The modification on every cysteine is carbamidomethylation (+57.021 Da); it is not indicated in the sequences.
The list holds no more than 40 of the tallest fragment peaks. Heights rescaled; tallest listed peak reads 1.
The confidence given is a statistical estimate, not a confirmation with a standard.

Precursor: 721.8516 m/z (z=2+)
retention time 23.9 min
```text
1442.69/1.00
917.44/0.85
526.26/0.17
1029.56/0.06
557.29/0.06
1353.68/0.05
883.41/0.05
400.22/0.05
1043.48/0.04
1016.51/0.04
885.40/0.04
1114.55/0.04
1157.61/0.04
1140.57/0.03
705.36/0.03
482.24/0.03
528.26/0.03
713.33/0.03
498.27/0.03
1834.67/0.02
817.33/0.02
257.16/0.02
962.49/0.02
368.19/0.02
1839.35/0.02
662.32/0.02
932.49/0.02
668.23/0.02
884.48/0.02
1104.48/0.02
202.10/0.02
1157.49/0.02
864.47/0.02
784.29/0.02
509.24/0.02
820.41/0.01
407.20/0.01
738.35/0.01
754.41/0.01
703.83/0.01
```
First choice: TGGGGPVPDFSAPAGR
P(correct): 90%
Elemental formula: C62H95N19O21
Calculated mass: 1441.6950 Da
Bonds covered: 6 of 15
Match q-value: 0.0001
Taxon: Periconia digitata
Order not shown by the fragments: T1-G5, P8-D9, S11-A12, P13-R16
Peak labels:
400.22 y4
705.36 y7
917.44 y9
1016.51 y10
557.29 y11²⁺
526.26 b7
738.35 b9
885.40 b10
1043.48 b12
662.32 y15-H2O²⁺
498.27 a7
713.33 p-NH3²⁺
1442.69 p

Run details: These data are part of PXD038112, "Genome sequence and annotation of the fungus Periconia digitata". Sample: Periconia digitata. Sample details: strain: Y3 (CNCM I-4278); material: mycelium. Proteins were proteolysed with trypsin. Data acquired on timsTOF Pro.